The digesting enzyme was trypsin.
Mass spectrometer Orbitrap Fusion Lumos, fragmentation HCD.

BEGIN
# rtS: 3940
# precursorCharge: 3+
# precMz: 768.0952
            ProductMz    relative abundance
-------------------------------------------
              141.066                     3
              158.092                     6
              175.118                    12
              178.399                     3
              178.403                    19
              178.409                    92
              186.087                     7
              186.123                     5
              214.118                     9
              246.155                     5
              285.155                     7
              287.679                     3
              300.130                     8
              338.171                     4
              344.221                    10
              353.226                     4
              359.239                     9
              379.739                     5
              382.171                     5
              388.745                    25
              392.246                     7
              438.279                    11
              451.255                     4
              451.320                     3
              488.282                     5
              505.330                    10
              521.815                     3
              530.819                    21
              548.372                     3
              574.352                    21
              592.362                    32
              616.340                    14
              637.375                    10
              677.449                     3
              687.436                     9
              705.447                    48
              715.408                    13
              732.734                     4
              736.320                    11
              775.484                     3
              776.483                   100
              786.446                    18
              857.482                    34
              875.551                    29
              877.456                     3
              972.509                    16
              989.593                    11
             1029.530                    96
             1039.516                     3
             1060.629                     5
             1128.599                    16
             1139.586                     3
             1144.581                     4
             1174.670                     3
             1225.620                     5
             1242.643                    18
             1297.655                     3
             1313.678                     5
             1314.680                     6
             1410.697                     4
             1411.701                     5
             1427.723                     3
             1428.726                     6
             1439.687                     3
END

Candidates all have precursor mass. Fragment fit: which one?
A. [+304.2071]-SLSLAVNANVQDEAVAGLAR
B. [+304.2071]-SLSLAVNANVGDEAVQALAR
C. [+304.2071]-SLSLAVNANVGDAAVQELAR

Answer: C

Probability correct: 99%
Peak annotations:
b5	776.483
y10	1029.530
b4	705.447
y8	857.482
b3	592.362
b6	875.551
b3-H2O	574.352
y7	786.446
y12	1242.643
y11	1128.599
y9	972.509
y5	616.340
y6	715.408
y1	175.118
b7	989.593
b2	505.330
y3	359.239
b4-H2O	687.436
int. VN	214.118
int. NAN	300.130
int. NA	186.087
int. AVN	285.155
b1	392.246
y1-NH3	158.092
y13 M+1	1314.680
y13	1313.678
int. VN-CO	186.123
y2	246.155
y12-NH3	1225.620
y14-NH3 M+1	1411.701
b8	1060.629
y4	488.282
y14-NH3	1410.697
y14	1427.723
a4	677.449
b9	1174.670